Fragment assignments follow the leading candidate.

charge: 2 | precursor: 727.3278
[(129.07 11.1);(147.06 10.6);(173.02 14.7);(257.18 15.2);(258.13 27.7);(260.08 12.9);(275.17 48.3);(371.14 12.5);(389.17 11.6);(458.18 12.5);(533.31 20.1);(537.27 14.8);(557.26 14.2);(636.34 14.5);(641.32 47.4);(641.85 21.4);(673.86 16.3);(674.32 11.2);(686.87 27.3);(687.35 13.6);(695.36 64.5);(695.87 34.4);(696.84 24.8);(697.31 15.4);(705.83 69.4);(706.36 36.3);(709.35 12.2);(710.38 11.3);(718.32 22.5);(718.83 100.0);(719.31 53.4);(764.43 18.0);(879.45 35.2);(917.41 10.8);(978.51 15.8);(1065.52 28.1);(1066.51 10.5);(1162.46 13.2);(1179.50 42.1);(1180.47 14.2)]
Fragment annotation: 147.06 y1 +K; 275.17 y2 +Q; 537.27 y4 +M[Oxidation]D; 636.34 y5 +V; 764.43 y6 +K; 879.45 y7 +D; 978.51 y8 +V; 1065.52 y9 +S; 533.31 y9^2+; 641.32 y11^2+ +SE; 173.02 b1 +[Carbamyl]-E; 260.08 b2 +S; 389.17 b3 +E; 917.41 b8; 1179.50 b10 +M[Oxidation]D; 129.07 y1-18; 257.18 y2-18; 258.13 y2-17; 371.14 b3-18; 458.18 b4-18; 557.26 b5-18; 1162.46 b10-17; 718.32 precursor-18^2+; 719.31 precursor-17^2+; 1066.51 y9 M+1; 1180.47 b10 M+1
Top candidate: [Carbamyl]-ESESVDKVM[Oxidation]DQK
Confidence: probable
PTMs: carbamylation on the N-terminus and oxidation on M9
Monoisotopic mass: 1452.6402 Da
Error: +0.6 ppm
Cleavages seen: 10 of 11
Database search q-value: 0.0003
From protein: Heterogeneous nuclear ribonucleoprotein D0 (HNRNPD, Q14103)
Position in protein: 147-158
Order not shown by the fragments: M9-D10

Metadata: Taxon: Homo sapiens. The protease here was trypsin. Recorded with HCD fragmentation (instrument: Orbitrap Fusion Lumos). The fragment scans are low resolution (about ±0.5 m/z).